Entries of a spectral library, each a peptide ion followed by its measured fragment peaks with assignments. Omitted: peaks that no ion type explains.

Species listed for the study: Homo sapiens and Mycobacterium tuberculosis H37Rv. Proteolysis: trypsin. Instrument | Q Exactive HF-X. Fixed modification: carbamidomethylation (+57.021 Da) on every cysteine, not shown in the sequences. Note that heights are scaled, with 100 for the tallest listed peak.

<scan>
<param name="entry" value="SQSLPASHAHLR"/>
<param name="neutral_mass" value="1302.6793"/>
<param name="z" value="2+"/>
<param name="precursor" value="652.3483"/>
<mz_values>101.071 110.072 169.097 173.128 175.119 183.113 183.149 199.071 201.123 211.144 216.098 285.119 286.103 288.203 303.130 360.698 398.203 425.261 444.743 496.299 601.281 633.358 720.392 791.430 871.455 888.480 1001.565 1088.597</mz_values>
<intensity_values>6 22 3 7 14 4 3 5 11 3 36 36 4 3 26 3 6 5 25 6 3 6 8 7 6 100 5 18</intensity_values>
<label>"Imm-Q" "Imm-H" "PA internal" "SL-CO internal" "y1" "SL-H2O internal" "LP-CO internal" "b2-NH3" "SL internal" "LP internal" "b2" "b3-H2O" "b3-NH3" "y2" "b3" "y6++" "b4-H2O" "y3" "y8++" "y4" "PASHAH internal" "y5" "y6" "y7" "y8-NH3" "y8" "y9" "y10"</label>
</scan>
Posterior probability: 99%

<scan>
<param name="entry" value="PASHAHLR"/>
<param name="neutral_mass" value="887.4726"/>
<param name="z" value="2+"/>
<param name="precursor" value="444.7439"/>
<mz_values>110.071 141.102 159.076 169.097 175.119 197.103 209.103 225.098 256.129 278.125 288.203 296.135 317.182 351.693 360.698 365.193 387.212 393.188 396.216 408.235 425.261 433.194 435.738 436.233 464.225 479.272 496.299 601.284 616.329 633.357 702.379 703.364 720.390 773.415 791.427</mz_values>
<intensity_values>33 71 4 48 45 10 11 22 14 7 13 10 54 15 53 9 12 6 39 8 42 4 12 7 6 6 96 6 4 43 8 7 100 6 70</intensity_values>
<label>"Imm-H" "a2" "AS internal" "b2" "y1" "SH-CO internal" "HA internal" "SH internal" "b3" "ASH-H2O internal" "y2" "ASH internal" "y5++" "y6-H2O++" "y6++" "a4" "y7-H2O++" "b4" "y7++" "y3-NH3" "y3" "SHAH internal" "parent-H2O++" "parent-NH3++" "b5" "y4-NH3" "y4" "b6" "y5-NH3" "y5" "y6-H2O" "y6-NH3" "y6" "y7-H2O" "y7"</label>
</scan>
Posterior probability: 99%